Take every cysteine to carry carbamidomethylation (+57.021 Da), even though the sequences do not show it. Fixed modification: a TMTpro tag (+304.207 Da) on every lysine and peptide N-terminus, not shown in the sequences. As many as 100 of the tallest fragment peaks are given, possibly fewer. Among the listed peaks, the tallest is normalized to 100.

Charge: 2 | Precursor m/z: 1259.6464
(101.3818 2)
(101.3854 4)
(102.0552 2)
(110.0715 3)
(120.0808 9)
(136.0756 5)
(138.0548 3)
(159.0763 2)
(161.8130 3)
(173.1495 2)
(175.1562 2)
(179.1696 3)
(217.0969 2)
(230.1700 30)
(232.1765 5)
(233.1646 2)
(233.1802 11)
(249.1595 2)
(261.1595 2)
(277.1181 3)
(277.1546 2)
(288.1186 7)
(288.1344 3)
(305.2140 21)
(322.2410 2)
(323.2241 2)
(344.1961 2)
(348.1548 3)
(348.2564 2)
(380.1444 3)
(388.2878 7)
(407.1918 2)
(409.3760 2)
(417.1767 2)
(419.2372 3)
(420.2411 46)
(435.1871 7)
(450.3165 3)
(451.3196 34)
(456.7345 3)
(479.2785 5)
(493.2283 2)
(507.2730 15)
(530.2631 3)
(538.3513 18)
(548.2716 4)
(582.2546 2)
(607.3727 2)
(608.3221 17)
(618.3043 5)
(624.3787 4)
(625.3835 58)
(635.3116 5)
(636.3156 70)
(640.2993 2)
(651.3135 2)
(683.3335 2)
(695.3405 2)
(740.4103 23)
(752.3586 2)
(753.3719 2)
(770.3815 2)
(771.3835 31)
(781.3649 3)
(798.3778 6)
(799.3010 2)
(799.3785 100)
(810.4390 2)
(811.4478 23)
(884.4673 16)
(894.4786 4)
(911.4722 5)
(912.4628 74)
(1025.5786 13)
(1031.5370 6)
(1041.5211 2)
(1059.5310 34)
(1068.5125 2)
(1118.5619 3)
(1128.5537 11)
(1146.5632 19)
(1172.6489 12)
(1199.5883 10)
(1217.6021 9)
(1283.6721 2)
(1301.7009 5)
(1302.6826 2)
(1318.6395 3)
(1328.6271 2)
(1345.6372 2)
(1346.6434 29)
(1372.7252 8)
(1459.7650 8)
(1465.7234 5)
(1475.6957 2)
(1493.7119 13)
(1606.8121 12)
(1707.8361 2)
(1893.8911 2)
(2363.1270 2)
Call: DSEYIFSAEFITADSSK (0.99)
Molecular formula: C101[13C]14H174N20[15N]4O38 | Mass error: +0.4 ppm | Share of listed intensity explained: 83% | Backbone bonds with an ion: 15 of 16 | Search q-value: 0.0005 | Taxon: Homo sapiens | Residues whose order the peaks leave open: I11-T12
Fragment annotation:
451.3196 → y(1) +K
538.3513 → y(2) +S
625.3835 → y(3) +S
740.4103 → y(4) +D
811.4478 → y(5) +A
1025.5786 → y(7) +IT
1172.6489 → y(8) +F
1301.7009 → y(9) +E
1372.7252 → y(10) +A
1459.7650 → y(11) +S
420.2411 → b(1) +D
507.2730 → b(2) +S
636.3156 → b(3) +E
799.3785 → b(4) +Y
912.4628 → b(5) +I
1059.5310 → b(6) +F
1146.5632 → b(7) +S
1217.6021 → b(8) +A
1346.6434 → b(9) +E
1493.7119 → b(10) +F
1707.8361 → b(12) +IT
1893.8911 → b(14) +AD
607.3727 → y(3)-H2O
894.4786 → y(6)-H2O
1283.6721 → y(9)-H2O
618.3043 → b(3)-H2O
781.3649 → b(4)-H2O
1041.5211 → b(6)-H2O
1128.5537 → b(7)-H2O
1199.5883 → b(8)-H2O
1328.6271 → b(9)-H2O
1475.6957 → b(10)-H2O
479.2785 → a(2)
608.3221 → a(3)
771.3835 → a(4)
884.4673 → a(5)
1031.5370 → a(6)
1118.5619 → a(7)
1318.6395 → a(9)
1465.7234 → a(10)
159.0763 → int. SA
233.1646 → int. IF-CO
249.1595 → int. YI-CO
261.1595 → int. IF
277.1181 → int. EF
277.1546 → int. YI
288.1186 → int. SAE
348.1548 → int. AEF
380.1444 → int. SEY
435.1871 → int. FSAE
493.2283 → int. SEYI
102.0552 → E immonium
120.0808 → F immonium
136.0756 → Y immonium
305.2140 → cleaved tag

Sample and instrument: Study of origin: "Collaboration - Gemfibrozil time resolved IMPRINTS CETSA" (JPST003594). organism=Homo sapiens. The sample: strain: PC3; fraction: 8. Protein digestion was performed with trypsin. Which instrument and fragmentation? Q Exactive and HCD.